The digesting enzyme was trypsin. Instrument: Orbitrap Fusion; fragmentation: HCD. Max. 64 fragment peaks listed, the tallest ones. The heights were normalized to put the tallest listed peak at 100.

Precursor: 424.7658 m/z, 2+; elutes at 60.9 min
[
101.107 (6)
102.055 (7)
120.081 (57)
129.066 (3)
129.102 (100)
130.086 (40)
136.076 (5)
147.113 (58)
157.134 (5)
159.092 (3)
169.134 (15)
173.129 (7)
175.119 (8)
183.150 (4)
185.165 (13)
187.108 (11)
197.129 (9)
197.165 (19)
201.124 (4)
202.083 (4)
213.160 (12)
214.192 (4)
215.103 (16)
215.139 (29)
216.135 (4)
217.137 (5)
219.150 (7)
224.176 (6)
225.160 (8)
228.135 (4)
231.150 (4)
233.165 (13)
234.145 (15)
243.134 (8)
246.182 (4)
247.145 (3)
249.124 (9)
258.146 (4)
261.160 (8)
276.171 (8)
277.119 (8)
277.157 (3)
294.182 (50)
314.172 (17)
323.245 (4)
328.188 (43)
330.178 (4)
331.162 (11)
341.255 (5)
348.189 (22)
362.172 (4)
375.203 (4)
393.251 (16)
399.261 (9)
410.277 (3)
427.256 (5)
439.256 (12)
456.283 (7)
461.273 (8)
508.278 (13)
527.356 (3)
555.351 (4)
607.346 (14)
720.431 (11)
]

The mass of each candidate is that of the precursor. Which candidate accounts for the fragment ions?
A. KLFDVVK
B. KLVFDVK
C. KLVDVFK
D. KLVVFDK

Answer: C
Matches among the b and y ions: 4 for A, 6 for B, 9 for C and 5 for D.

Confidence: 99%
Peak assignments: 101.11 = a1, 120.08 = imm(F), 129.10 = y1-H2O, 130.09 = y1-NH3, 147.11 = y1, 214.19 = a2, 224.18 = b2-H2O, 225.16 = b2-NH3, 276.17 = y2-H2O, 277.16 = y2-NH3, 294.18 = y2, 314.17 = internal VDV, 323.25 = b3-H2O, 328.19 = internal LVD, 341.26 = b3, 362.17 = internal DVF, 393.25 = y3, 427.26 = internal LVDV, 439.26 = b4-NH3, 456.28 = b4, 508.28 = y4, 527.36 = a5, 555.35 = b5, 607.35 = y5, 720.43 = y6